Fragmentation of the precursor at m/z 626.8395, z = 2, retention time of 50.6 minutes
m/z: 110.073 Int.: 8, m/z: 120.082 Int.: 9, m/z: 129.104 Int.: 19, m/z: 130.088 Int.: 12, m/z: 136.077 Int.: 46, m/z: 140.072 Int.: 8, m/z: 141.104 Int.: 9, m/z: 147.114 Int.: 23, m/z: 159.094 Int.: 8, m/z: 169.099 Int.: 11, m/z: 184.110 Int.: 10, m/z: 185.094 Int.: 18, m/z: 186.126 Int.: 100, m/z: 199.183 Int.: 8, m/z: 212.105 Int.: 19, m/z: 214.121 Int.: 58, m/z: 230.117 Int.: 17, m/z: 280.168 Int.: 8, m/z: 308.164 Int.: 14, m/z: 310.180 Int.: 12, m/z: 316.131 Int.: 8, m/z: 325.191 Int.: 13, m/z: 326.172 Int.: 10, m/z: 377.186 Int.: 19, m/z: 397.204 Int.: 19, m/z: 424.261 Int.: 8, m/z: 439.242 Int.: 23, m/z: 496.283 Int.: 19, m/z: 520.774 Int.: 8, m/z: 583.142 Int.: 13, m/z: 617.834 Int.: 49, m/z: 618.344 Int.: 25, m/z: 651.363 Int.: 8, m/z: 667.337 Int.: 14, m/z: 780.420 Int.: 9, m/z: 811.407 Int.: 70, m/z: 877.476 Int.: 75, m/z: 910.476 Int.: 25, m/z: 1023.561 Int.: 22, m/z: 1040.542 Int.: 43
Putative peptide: QTLVWEVSYK
Probability correct: 0.99
Interpreted peaks: 129.104 is y1-H2O, 130.088 is y1-NH3, 136.077 is immonium Y, 147.114 is y1, 159.094 is immonium W, 212.105 is b2-H2O, 230.117 is b2, 310.180 is y2, 316.131 is internal WE, 325.191 is b3-H2O, 326.172 is b3-NH3, 397.204 is y6-H2O++, 424.261 is b4-H2O, 496.283 is y4, 617.834 is parent-H2O++, 811.407 is y6, 910.476 is y7, 1023.561 is y8

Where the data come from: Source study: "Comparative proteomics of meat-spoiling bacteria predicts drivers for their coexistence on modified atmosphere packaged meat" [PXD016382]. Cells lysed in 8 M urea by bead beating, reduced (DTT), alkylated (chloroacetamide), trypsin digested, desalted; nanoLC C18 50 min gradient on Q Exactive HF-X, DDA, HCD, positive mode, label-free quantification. Recorded for this sample: material: bacterial cells; medium: meat simulation medium; time: exponential growth phase. The digestion used trypsin. The spectra come from Q Exactive HF-X, and fragmentation was by HCD.